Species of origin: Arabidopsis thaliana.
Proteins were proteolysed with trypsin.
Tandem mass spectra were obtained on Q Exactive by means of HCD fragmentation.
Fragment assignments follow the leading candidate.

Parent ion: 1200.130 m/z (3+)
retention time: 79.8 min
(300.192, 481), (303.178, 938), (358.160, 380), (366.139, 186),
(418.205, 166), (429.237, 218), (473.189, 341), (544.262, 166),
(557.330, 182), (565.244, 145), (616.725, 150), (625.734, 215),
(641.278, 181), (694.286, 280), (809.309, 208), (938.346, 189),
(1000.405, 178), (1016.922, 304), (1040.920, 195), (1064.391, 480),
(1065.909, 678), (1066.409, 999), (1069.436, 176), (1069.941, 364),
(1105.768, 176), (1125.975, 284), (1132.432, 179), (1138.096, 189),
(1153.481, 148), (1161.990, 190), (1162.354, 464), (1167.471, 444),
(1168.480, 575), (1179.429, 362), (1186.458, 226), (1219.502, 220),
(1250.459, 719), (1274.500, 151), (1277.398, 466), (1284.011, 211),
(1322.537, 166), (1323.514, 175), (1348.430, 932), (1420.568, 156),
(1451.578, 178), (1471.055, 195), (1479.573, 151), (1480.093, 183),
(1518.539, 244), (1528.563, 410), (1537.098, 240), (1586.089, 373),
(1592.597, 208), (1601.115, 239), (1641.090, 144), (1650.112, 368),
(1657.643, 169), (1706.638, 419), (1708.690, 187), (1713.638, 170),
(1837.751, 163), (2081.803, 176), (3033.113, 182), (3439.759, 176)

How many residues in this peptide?
It has 30 residues.

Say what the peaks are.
[(303.18, "y2+"), (418.21, "y3+"), (565.24, "y4+"), (694.29, "y5+"), (809.31, "y6+"), (938.35, "y7+"), (1162.35, "y9+"), (1277.40, "y10+"), (1348.43, "y11+"), (1518.54, "y13+"), (1650.11, "y27++"), (1706.64, "y28++"), (1138.10, "y28+++"), (300.19, "b3+"), (429.24, "b4+"), (544.26, "b5+"), (1322.54, "b11+"), (1451.58, "b12+"), (1708.69, "b14+"), (1837.75, "b15+"), (1040.92, "b17++"), (1069.44, "b18++"), (1125.98, "b19++"), (1064.39, "y9-H3PO4+"), (1179.43, "y10-H3PO4+"), (1250.46, "y11-H3PO4+"), (625.73, "y11-H3PO4++"), (1420.57, "y13-H3PO4+"), (1065.91, "y18-NH3++"), (1601.12, "y27-H3PO4++"), (1641.09, "y27-H2O++"), (1657.64, "y28-H3PO4++"), (641.28, "b6-H2O+"), (1167.47, "precursor-H3PO4+++"), (358.16, "LED internal"), (473.19, "LEDD internal"), (1066.41, "y18-NH3++ 13C"), (1069.94, "b18++ 13C")]

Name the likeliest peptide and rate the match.
SVLEDDFEEEEEKEENEGIADGS(+79.97)EDEM(+15.99)DQR (firm, 99%)